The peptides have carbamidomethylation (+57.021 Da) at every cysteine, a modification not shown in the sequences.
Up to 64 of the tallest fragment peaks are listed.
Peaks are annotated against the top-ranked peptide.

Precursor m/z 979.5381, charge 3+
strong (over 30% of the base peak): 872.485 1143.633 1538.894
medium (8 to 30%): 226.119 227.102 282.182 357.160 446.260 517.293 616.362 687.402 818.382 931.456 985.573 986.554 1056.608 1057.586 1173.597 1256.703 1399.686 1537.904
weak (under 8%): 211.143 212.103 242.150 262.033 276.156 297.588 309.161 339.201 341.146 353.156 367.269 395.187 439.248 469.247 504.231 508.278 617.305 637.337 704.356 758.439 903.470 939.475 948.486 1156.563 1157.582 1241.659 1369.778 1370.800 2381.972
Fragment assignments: y2 +EK 276.156 | y4 +GL 446.260 | y5 +A 517.293 | y6 +V 616.362 | y7 +A 687.402 | y8 +A 758.439 | y9 +N 872.485 | y10 +L 985.573 | y11 +A 1056.608 | y12 +S 1143.633 | y13 +L 1256.703 | y14 +L 1369.778 | y16 +PA 1537.904 | b2 +LP 211.143 | b3 +Q 339.201 | b5 +MF 617.305 | b6 +S 704.356 | b7 +N 818.382 | b8 +I 931.456 | b10 +KN 1173.597 | b12 +PE 1399.686 | b10-NH3 1156.563 | a8 903.470 | int(NP) 212.103 | int(PQ) 226.119 | int(PE) 227.102 | int(AAV) 242.150 | int(PAL) 282.182 | int(NPE) 341.146 | int(PQM) 357.160 | int(PEPAL) 508.278
Call: LPQMFSNIKNPEPALLSALNAAVAGLEK
ID confidence: 0.99
Mods: none | Chemical formula: C132H218N34O39S | Calculated mass: 2935.5841 Da | Backbone bonds with an ion: 20 of 27 | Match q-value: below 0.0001 | Observed mass: 2935.592 Da

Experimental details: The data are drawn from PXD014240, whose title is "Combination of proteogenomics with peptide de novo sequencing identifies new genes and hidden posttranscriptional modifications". Species of origin: Sordaria macrospora. Experimental condition: strain: R19027 (wild type); genotype: wild type; genome: PRJNA391581; material: mycelium; time: 7 days; medium: BMM liquid medium; method: trypsin digestion, pH 8. Proteins were subjected to digestion with trypsin.